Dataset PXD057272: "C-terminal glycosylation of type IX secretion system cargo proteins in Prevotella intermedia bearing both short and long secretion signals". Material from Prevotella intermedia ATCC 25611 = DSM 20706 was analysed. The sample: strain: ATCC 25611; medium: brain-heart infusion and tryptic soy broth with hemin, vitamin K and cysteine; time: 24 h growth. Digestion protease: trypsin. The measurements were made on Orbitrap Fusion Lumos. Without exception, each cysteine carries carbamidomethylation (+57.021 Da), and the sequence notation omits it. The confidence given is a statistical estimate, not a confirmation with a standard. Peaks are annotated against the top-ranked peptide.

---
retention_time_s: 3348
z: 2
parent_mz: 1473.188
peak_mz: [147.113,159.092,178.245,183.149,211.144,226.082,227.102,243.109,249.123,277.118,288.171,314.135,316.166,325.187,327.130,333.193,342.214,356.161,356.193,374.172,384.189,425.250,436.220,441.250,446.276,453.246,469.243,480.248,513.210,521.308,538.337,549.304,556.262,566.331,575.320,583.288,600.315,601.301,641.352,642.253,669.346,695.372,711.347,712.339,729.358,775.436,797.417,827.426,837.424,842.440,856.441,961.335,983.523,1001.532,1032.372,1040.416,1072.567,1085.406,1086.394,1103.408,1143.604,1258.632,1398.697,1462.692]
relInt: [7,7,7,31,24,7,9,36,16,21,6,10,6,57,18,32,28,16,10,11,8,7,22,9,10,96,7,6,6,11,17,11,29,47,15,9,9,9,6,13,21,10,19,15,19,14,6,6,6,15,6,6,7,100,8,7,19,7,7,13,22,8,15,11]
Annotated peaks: 147.113 y1; 159.092 immonium W; 249.123 a2; 277.118 b2; 314.135 PES internal; 316.166 y2-17; 325.187 PIN internal; 327.130 PND internal; 333.193 y2; 356.161 b3-18; 356.193 INQ internal; 374.172 b3; 446.276 y3; 453.246 PINQ internal; 469.243 b4-18; 513.210 PNDW internal; 556.262 PESLE internal; 566.331 PINQI internal; 575.320 y4; 583.288 b5-18; 601.301 b5; 642.253 PNDWE internal; 669.346 PESLEI internal; 711.347 b6-18; 729.358 b6; 775.436 y6; 842.440 b7; 983.523 y8-18; 1001.532 y8; 1072.567 y9; 1143.604 y10; 1258.632 y11; 1398.697 y13-64; 1462.692 y13
Likeliest peptide: EFPINQIPNDWEGM[Oxidation]DAAPESLEIWK
Assignment confidence: very high
Modifications: oxidation on M14
Share of listed intensity explained: 67%
Source protein: Phosphoglycerate kinase (pgk, A0A2M8TUH1)
Residues: 300-324
Precursor neutral mass: 2944.361 Da